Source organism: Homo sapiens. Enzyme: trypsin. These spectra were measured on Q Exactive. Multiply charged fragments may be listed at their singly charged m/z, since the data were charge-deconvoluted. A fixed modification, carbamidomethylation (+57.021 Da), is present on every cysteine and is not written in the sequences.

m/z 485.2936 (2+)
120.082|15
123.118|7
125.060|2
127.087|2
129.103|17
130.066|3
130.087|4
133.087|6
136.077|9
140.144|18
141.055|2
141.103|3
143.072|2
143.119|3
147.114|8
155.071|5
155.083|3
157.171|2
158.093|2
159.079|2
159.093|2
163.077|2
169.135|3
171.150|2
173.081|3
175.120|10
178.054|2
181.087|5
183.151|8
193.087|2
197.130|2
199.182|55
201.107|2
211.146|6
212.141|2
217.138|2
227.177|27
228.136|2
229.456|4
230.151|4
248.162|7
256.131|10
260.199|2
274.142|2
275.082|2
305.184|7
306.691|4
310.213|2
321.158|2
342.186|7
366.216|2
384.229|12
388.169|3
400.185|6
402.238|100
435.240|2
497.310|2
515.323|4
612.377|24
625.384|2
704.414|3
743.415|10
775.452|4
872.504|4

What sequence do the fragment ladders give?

With m/z 485.2936 and charge 2+, the precursor has a neutral mass of 968.573 Da.

y ladder, starting at 19.018 for water plus a proton, read from the C-terminus:
y1 147.114: +128.096 = K
y2 248.162: +101.048 = T
y3 305.184: +57.022 = G
y4 402.238: +97.054 = P
y5 515.323: +113.085 = L/I
y6 612.377: +97.054 = P
y7 743.415: +131.038 = M
MH+ minus the last y ion: 226.16 = maybe L/I + L/I

Reading, N- to C-terminus: [gap 226.16]MPLPGTK (unresolved stretches are given as masses). L is written for L/I.

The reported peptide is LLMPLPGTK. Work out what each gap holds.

Gap 226.16 -> LL (226.168)
Its calculated mass is 968.573 Da, and the precursor gives 968.573.

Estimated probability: 0.99
Explained peaks: 147.114: y1, 248.162: y2, 305.184: y3, 402.238: y4, 515.323: y5, 612.377: y6, 306.691: y6++, 743.415: y7, 227.177: b2, 129.103: y1-H2O, 130.087: y1-NH3, 230.151: y2-H2O, 384.229: y4-H2O, 497.310: y5-H2O, 704.414: b7-H2O, 199.182: a2, 127.087: PG-CO internal, 155.083: PG internal, 159.079: GT internal, 183.151: PL-CO internal, 211.146: PL internal, 256.131: PGT internal, 342.186: LMP internal